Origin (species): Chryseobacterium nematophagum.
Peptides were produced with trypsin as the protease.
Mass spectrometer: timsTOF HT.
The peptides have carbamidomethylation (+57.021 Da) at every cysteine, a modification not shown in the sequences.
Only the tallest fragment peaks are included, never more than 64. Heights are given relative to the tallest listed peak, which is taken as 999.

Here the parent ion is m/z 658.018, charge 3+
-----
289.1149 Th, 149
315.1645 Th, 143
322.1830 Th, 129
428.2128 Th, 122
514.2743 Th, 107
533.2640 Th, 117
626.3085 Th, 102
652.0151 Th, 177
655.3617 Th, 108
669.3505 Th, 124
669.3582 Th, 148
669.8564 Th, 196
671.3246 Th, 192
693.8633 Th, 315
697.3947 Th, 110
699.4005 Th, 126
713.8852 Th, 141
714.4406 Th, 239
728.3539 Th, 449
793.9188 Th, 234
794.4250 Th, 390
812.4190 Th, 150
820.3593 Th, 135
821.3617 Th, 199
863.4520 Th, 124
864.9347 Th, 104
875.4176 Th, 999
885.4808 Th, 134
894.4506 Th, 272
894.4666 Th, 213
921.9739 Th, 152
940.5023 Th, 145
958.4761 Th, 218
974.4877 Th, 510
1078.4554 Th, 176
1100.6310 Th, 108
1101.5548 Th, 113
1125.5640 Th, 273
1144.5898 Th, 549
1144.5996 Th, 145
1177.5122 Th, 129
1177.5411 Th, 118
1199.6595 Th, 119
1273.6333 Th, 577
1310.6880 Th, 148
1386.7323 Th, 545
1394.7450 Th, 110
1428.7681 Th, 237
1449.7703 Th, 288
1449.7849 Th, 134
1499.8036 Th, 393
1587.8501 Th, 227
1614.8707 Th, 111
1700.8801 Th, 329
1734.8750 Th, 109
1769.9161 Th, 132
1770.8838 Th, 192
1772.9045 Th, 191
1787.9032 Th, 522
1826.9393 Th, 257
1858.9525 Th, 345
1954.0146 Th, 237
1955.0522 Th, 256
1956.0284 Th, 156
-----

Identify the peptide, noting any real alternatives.
1. LASNSLLEGLVFGHNAAMK, probability 99%

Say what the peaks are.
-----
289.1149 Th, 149 internal SNS
315.1645 Th, 143 internal NSL
322.1830 Th, 129 none
428.2128 Th, 122 none
514.2743 Th, 107 none
533.2640 Th, 117 none
626.3085 Th, 102 none
652.0151 Th, 177 precursor-18^3
655.3617 Th, 108 none
669.3505 Th, 124 none
669.3582 Th, 148 none
669.8564 Th, 196 none
671.3246 Th, 192 y6
693.8633 Th, 315 y13^2
697.3947 Th, 110 none
699.4005 Th, 126 b7
713.8852 Th, 141 none
714.4406 Th, 239 none
728.3539 Th, 449 y7
793.9188 Th, 234 y15^2
794.4250 Th, 390 y15^2+i
812.4190 Th, 150 b16^2
820.3593 Th, 135 none
821.3617 Th, 199 none
863.4520 Th, 124 none
864.9347 Th, 104 none
875.4176 Th, 999 y8
885.4808 Th, 134 b9
894.4506 Th, 272 none
894.4666 Th, 213 y17^2
921.9739 Th, 152 none
940.5023 Th, 145 none
958.4761 Th, 218 none
974.4877 Th, 510 y9
1078.4554 Th, 176 none
1100.6310 Th, 108 none
1101.5548 Th, 113 none
1125.5640 Th, 273 none
1144.5898 Th, 549 y11
1144.5996 Th, 145 none
1177.5122 Th, 129 none
1177.5411 Th, 118 none
1199.6595 Th, 119 none
1273.6333 Th, 577 y12
1310.6880 Th, 148 none
1386.7323 Th, 545 y13
1394.7450 Th, 110 none
1428.7681 Th, 237 none
1449.7703 Th, 288 none
1449.7849 Th, 134 none
1499.8036 Th, 393 y14
1587.8501 Th, 227 none
1614.8707 Th, 111 none
1700.8801 Th, 329 y16
1734.8750 Th, 109 none
1769.9161 Th, 132 y17-18
1770.8838 Th, 192 y17-17
1772.9045 Th, 191 none
1787.9032 Th, 522 y17
1826.9393 Th, 257 none
1858.9525 Th, 345 y18
1954.0146 Th, 237 none
1955.0522 Th, 256 none
1956.0284 Th, 156 none
-----

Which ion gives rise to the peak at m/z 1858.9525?
The ion y18 accounts for m/z 1858.9525: the last 18 residues (ASNSLLEGLVFGHNAAMK), charge 1+.